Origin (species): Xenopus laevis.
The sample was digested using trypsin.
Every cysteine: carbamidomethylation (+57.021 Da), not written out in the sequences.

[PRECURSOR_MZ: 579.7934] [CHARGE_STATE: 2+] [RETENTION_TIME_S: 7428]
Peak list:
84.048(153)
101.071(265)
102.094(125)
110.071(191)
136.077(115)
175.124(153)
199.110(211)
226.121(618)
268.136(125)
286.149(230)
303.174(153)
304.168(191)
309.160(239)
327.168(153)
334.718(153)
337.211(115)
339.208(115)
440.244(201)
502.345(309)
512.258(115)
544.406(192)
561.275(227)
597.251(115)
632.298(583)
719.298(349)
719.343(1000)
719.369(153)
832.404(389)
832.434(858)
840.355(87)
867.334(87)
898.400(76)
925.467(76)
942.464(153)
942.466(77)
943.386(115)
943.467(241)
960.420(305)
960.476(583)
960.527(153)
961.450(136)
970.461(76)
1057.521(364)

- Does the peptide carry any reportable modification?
  None.

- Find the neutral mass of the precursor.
  By the relation M = (m/z − 1.00728) × 2, M is 1157.572 Da.

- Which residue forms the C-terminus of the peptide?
  Arginine, symbol R.

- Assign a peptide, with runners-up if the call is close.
  TPQLSAEEQR
Probability: 99%
Other contenders: none

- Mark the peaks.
  101.07	Imm-Q
175.12	y1
199.11	b2
226.12	int. PQ
286.15	y2-NH3
303.17	y2
309.16	b3-H2O
327.17	b3
339.21	int. PQL
440.24	b4
561.28	y4
632.30	y5
719.34	y6
832.40	y7
942.46	y8-H2O
943.47	y8-NH3
960.48	y8
1057.52	y9

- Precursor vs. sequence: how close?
  Against the calculated m/z of 579.7911, the error is +4.0 ppm.

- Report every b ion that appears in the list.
  b2, b3 and b4.

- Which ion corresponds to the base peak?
  You are looking at y6 at m/z 719.343, which corresponds to the last 6 residues (SAEEQR), charge 1+.

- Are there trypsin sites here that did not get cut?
  The peptide contains none.